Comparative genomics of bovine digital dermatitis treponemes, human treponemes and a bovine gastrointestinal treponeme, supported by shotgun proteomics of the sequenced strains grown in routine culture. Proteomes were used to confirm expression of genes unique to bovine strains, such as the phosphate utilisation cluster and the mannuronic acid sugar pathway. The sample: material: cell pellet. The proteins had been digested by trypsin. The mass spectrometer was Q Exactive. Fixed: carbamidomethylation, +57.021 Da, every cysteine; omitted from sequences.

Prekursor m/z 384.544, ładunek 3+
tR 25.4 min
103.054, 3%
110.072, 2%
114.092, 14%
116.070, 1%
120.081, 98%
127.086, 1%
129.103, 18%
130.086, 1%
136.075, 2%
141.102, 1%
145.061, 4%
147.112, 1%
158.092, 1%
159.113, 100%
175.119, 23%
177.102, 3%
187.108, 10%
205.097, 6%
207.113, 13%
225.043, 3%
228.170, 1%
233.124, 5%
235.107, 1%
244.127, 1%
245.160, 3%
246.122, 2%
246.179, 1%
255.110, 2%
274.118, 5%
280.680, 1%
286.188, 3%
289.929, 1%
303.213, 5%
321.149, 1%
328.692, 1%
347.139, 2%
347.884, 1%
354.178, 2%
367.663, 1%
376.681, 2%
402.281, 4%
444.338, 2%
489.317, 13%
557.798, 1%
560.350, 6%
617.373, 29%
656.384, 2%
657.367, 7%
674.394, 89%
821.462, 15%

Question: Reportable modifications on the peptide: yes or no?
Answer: No, none to report.

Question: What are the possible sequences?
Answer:
- SVGSFGGASVKR, probability 99%

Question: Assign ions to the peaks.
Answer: 120.081 is immonium F, 145.061 is internal GS, 158.092 is y1-NH3, 159.113 is a2, 175.119 is y1, 177.102 is internal FG-CO, 187.108 is b2, 205.097 is internal FG, 207.113 is internal SF-CO, 228.170 is internal VK, 235.107 is internal SF, 244.127 is b3, 245.160 is y4²⁺, 280.680 is y5²⁺, 286.188 is y2-NH3, 303.213 is y2, 328.692 is y7-H2O²⁺, 402.281 is y3, 489.317 is y4, 560.350 is y5, 617.373 is y6, 656.384 is y7-H2O, 657.367 is y7-NH3, 674.394 is y7, 821.462 is y8

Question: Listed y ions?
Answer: y1, y2, y3, y4, y5, y6, y7 and y8.

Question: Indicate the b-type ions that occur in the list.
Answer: b2 and b3.

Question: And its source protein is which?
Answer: Urocanate reductase (FUT82_06015, A0AAE6ISU1, Treponema phagedenis), residues 278 to 289 (other genes whose proteins hold it: 1).

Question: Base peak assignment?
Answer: The signal at m/z 159.113 corresponds to a2, namely the first 2 residues (SV), charge 1+, minus CO.